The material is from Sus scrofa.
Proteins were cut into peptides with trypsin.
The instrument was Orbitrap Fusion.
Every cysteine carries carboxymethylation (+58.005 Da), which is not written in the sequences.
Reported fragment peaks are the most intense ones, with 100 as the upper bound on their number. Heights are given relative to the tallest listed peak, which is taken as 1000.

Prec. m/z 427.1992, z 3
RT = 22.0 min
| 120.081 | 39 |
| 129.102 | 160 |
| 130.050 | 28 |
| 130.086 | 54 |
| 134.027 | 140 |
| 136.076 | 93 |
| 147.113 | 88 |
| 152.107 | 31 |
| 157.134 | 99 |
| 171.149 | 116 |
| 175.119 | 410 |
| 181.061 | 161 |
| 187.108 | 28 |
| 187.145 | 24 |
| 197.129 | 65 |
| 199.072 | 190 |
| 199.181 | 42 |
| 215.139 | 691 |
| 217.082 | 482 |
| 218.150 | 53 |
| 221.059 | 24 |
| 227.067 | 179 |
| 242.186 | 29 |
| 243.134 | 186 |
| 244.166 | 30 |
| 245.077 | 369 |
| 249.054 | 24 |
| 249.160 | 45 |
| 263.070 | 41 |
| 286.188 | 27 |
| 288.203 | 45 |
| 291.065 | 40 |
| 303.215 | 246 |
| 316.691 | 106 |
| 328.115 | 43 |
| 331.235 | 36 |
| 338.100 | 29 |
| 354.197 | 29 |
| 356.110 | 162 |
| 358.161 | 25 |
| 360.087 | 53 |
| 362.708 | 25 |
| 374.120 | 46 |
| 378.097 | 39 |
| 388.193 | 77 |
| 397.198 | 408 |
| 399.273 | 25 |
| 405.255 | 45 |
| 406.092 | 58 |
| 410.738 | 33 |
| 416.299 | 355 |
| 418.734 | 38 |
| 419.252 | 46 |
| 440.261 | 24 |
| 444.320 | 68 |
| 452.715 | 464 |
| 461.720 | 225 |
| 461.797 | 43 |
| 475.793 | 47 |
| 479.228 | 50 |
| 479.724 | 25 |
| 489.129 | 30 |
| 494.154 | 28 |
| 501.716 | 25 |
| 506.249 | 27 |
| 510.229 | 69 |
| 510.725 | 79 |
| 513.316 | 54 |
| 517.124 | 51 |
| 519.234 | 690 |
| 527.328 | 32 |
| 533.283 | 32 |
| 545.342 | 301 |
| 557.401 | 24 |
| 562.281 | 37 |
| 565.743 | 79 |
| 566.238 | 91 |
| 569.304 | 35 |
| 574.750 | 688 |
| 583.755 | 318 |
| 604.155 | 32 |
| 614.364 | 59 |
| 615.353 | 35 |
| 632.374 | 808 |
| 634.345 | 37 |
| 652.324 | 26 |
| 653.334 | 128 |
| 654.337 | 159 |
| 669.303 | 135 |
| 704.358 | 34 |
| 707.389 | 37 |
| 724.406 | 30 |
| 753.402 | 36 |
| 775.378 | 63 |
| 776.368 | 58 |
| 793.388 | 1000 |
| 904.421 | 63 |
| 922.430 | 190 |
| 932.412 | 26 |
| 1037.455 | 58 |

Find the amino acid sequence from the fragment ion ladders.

With m/z 427.1992 and charge 3+, the precursor has a neutral mass of 1278.576 Da.

y series, reading in from the C-terminus, initial value water plus a proton (19.018):
y1 175.119: +156.101 = R
y2 303.215: +128.096 = K
y3 416.299: +113.084 = L/I
y4 545.342: +129.043 = E
y5 632.374: +87.032 = S
y6 793.388: +161.014 = C(+58.01)
y7 922.430: +129.042 = E
y8 1037.455: +115.025 = D
MH+ - last y ion: 242.13 = a gap that may be E + L/I, or K + N (this step gives no order)

Starting from a proton (1.007), the b series reads from the N-terminus:
b2 243.134: +242.127 = a gap that may be E + L/I, or K + N (this step gives no order)
b3 358.161: +115.027 = D

Partial sequence: {242.127}DECSELKR. L stands for leucine or isoleucine, which have the same mass.

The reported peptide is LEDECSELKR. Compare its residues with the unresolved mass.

LE weighs 242.127, for the gap of 242.127.
Total: 1278.576 Da calculated, 1278.576 Da from the precursor.

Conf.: secure
Peak assignments: 175.119 -> y1; 303.215 -> y2; 416.299 -> y3; 545.342 -> y4; 632.374 -> y5; 316.691 -> y5(2+); 793.388 -> y6; 397.198 -> y6(2+); 922.430 -> y7; 461.720 -> y7(2+); 1037.455 -> y8; 519.234 -> y8(2+); 583.755 -> y9(2+); 243.134 -> b2; 358.161 -> b3; 286.188 -> y2-17; 399.273 -> y3-17; 527.328 -> y4-18; 614.364 -> y5-18; 615.353 -> y5-17; 775.378 -> y6-18; 776.368 -> y6-17; 388.193 -> y6-18(2+); 904.421 -> y7-18; 452.715 -> y7-18(2+); 510.229 -> y8-18(2+); 510.725 -> y8-17(2+); 574.750 -> y9-18(2+); 215.139 -> a2; 199.072 -> internal SE-18; 217.082 -> internal SE; 221.059 -> internal CS-28; 227.067 -> internal ED-18; 242.186 -> internal LK; 245.077 -> internal ED; 249.054 -> internal CS; 263.070 -> internal EC-28; 291.065 -> internal EC; 356.110 -> internal EDE-18; 360.087 -> internal ECS-18; 374.120 -> internal EDE; 378.097 -> internal ECS; 406.092 -> internal DEC